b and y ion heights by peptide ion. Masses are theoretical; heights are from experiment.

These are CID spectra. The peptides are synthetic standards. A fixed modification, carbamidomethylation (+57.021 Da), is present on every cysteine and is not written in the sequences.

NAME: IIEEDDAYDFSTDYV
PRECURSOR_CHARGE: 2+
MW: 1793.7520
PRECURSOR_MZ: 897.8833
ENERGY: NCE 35
MZ           Abund        annotation
======================================
281.150      4            y2+
356.218      2            b3+
396.177      3            y3+
485.261      3            b4+
497.224      5            y4+
584.256      38           y5+
600.288      4            b5+
715.314      9            b6+
731.325      24           y6+
786.352      34           b7+
846.352      65           y7+
949.415      77           b8+
1009.415     35           y8+
1064.442     37           b9+
1080.452     7            y9+
1195.479     4            y10+
1211.510     100          b10+
1298.542     15           b11+
1310.506     4            y11+
1399.590     7            b12+
1439.548     9            y12+
1514.617     63           b13+
1568.591     1            y13+
1677.680     4            b14+
$$$$

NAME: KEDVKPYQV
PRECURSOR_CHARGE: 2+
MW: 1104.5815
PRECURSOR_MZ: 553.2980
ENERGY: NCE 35
MZ           Abund        annotation
======================================
246.145      14           y2+
258.145      20           b2+
300.671      1            b5++
317.682      1            y5++
349.198      2            b6++
367.216      2            y6++
373.172      59           b3+
409.208      3            y3+
430.729      4            b7++
472.240      83           b4+
489.251      10           y8++
494.759      49           b8++
506.261      100          y4+
600.335      66           b5+
634.356      42           y5+
697.388      3            b6+
733.424      79           y6+
848.451      69           y7+
860.451      33           b7+
977.494      95           y8+
988.510      3            b8+
$$$$

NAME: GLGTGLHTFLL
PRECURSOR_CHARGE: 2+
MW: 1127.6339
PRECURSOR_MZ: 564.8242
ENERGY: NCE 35
MZ           Abund        annotation
======================================
171.113      2            b2+
228.134      2            b3+
245.186      25           y2+
329.182      6            b4+
369.201      1            b8++
386.203      2            b5+
392.254      2            y3+
442.735      6            b9++
451.261      6            y8++
479.771      19           y9++
493.302      8            y4+
499.277      100          b10++
499.287      100          b6+
536.313      5            y10++
630.361      11           y5+
636.346      8            b7+
737.394      3            b8+
743.445      4            y6+
800.466      12           y7+
884.462      50           b9+
901.514      3            y8+
958.536      25           y9+
997.547      59           b10+
$$$$

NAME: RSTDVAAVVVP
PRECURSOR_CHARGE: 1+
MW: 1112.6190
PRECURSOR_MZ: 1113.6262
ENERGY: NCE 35
MZ           Abund        annotation
======================================
345.188      1            b3+
413.276      1            y4+
460.215      44           b4+
484.313      1            y5+
555.350      1            y6+
559.283      4            b5+
630.321      4            b6+
654.419      1            y7+
701.358      9            b7+
769.445      1            y8+
800.426      15           b8+
899.495      38           b9+
957.525      1            y10+
998.563      100          b10+
$$$$

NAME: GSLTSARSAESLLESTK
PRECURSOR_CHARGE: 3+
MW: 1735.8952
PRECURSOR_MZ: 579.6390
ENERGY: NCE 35
MZ           Abund        annotation
======================================
168.100      1            y3++
248.160      3            y2+
258.145      3            b3+
289.163      1            y5++
335.193      22           y3+
337.185      2            b7++
345.705      2            y6++
359.193      11           b4+
380.701      2            b8++
389.221      7            y7++
416.220      19           b9++
446.225      6            b5+
453.743      3            y8++
464.235      30           y4+
480.741      16           b10++
489.261      3            y9++
517.262      2            b6+
524.257      14           b11++
532.777      2            y10++
577.319      1            y5+
580.799      1            b12++
610.828      7            y11++
637.341      28           b13++
646.346      30           y12++
673.363      3            b7+
689.862      85           y13++
690.403      85           y6+
701.862      17           b14++
740.386      100          y14++
745.378      5            b15++
760.395      2            b8+
777.435      22           y7+
795.902      2            b16++
796.928      28           y15++
831.432      4            b9+
906.478      17           y8+
960.474      4            b10+
977.515      1            y9+
1047.506     2            b11+
1064.547     2            y10+
1160.591     1            b12+
1273.675     1            b13+
$$$$

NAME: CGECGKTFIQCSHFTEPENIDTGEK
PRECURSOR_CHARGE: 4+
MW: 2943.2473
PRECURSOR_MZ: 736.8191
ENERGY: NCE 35
MZ           Abund        annotation
======================================
218.059      1            b2+
275.129      1            y5++
276.155      1            y2+
333.177      2            y3+
347.102      5            b3+
388.693      4            y7++
397.152      1            b7++
434.225      10           y4+
453.214      2            y8++
470.686      4            b8++
501.741      50           y9++
506.235      2            y13+++
507.133      2            b4+
522.548      5            b13+++
527.228      6            b9++
535.246      1            y14+++
549.251      26           y5+
564.154      4            b5+
566.262      3            y10++
571.571      8            b14+++
588.590      7            y15+++
591.258      6            b10++
605.253      11           b15+++
616.786      4            y11++
631.276      6            y16+++
648.268      26           b16+++
662.336      21           y6+
671.273      7            b11++
680.618      13           b17+++
690.320      7            y12++
692.249      23           b6+
717.993      61           y18+++
723.633      8            b18+++
751.676      1            y19+++
758.849      4            y13++
761.647      5            b19+++
776.378      35           y7+
783.318      10           b13++
793.297      6            b7+
794.374      4            y20+++
799.342      11           b20+++
802.365      2            y14++
813.381      6            y21+++
837.684      3            b21+++
856.853      5            b14++
866.725      14           y22+++
871.367      5            b22+++
882.381      8            y15++
890.374      4            b23+++
905.421      5            y8+
907.376      8            b15++
909.739      8            y23+++
928.746      9            y24+++
933.388      3            b24+++
940.365      7            b8+
946.410      15           y16++
971.898      100          b16++
1002.474     28           y9+
1020.424     2            b17++
1053.449     3            b9+
1076.486     3            y18++
1084.945     19           b18++
1127.010     1            y19++
1131.516     3            y10+
1141.967     13           b19++
1181.508     1            b10+
1191.057     1            y20++
1198.509     2            b20++
1219.568     1            y21++
1232.564     2            y11+
1256.022     1            b21++
1299.584     1            y22++
1306.546     1            b22++
1341.538     1            b11+
1379.633     1            y12+
1428.570     1            b12+
$$$$

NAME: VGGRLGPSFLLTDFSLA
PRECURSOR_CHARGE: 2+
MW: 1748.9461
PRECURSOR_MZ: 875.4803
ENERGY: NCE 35
MZ           Abund        annotation
======================================
290.171      2            y3+
370.220      6            b4+
436.243      1            b9++
437.239      6            y4+
483.304      10           b5+
492.785      2            b10++
540.325      14           b6+
549.327      2            b11++
552.266      7            y5+
599.851      2            b12++
637.378      2            b7+
653.314      16           y6+
657.364      10           b13++
724.410      12           b8+
730.898      19           b14++
766.398      18           y7+
768.925      3            y14++
774.414      58           b15++
797.435      11           y15++
825.946      5            y16++
830.956      100          b16++
871.478      1            b9+
879.482      1            y8+
984.562      33           b10+
1026.551     2            y9+
1097.647     49           b11+
1113.583     4            y10+
1198.694     24           b12+
1210.635     14           y11+
1267.657     11           y12+
1313.721     21           b13+
1380.741     4            y13+
1460.790     7            b14+
1547.822     2            b15+
1650.885     1            y16+
1660.906     1            b16+
$$$$

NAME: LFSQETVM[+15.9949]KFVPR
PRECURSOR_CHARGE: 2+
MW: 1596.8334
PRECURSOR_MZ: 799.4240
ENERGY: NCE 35
MZ           Abund        annotation
======================================
261.160      5            b2+
272.172      31           y2+
348.192      4            b3+
371.240      28           y3+
397.223      3            y6++
446.757      2            y7++
476.250      2            b4+
497.281      3            y8++
518.309      33           y4+
561.802      4            y9++
605.293      7            b5+
614.308      1            b10++
625.832      9            y10++
646.404      21           y5+
669.348      100          y11++
706.341      6            b6+
712.368      2            b12++
742.882      19           y12++
793.439      12           y6+
805.409      5            b7+
892.507      16           y7+
952.444      5            b8+
993.555      40           y8+
1080.539     7            b9+
1122.598     26           y9+
1227.608     22           b10+
1250.656     4            y10+
1326.676     36           b11+
1337.688     12           y11+
1423.729     2            b12+
$$$$

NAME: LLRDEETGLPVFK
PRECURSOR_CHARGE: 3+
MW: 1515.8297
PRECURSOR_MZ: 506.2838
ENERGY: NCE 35
MZ           Abund        annotation
======================================
147.113      1            y1+
147.594      1            y2++
192.142      1            b3++
197.128      2            y3++
227.175      5            b2+
245.655      17           y4++
249.655      1            b4++
294.181      6            y2+
302.197      2            y5++
314.177      2            b5++
330.708      1            y6++
378.698      24           b6++
381.231      26           y7++
383.277      6            b3+
393.250      3            y3+
429.222      39           b7++
445.753      1            y8++
457.733      13           b8++
490.302      100          y4+
498.303      8            b4+
514.275      8            b9++
562.801      2            b10++
567.787      1            y10++
603.386      17           y5+
612.335      3            b11++
627.346      8            b5+
645.838      25           y11++
660.408      69           y6+
685.869      5            b12++
702.380      13           y12++
756.389      24           b6+
761.456      27           y7+
857.436      3            b7+
890.498      1            y8+
914.458      14           b8+
1019.541     1            y9+
1027.542     6            b9+
$$$$

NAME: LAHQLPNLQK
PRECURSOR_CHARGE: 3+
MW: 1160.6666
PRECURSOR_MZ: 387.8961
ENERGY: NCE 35
MZ           Abund        annotation
======================================
138.089      1            y2++
147.113      10           y1+
161.597      1            b3++
185.128      8            b2+
225.627      4            b4++
251.653      1            y4++
275.171      7            y2+
282.169      35           b5++
300.179      100          y5++
322.187      12           b3+
330.695      24           b6++
356.721      6            y6++
388.255      1            y3+
420.751      1            y7++
444.259      11           b8++
450.246      21           b4+
489.280      14           y8++
502.298      29           y4+
524.799      42           y9++
563.330      62           b5+
599.351      88           y5+
660.383      2            b6+
712.435      1            y6+
774.426      2            b7+
840.494      1            y7+
887.510      1            b8+
$$$$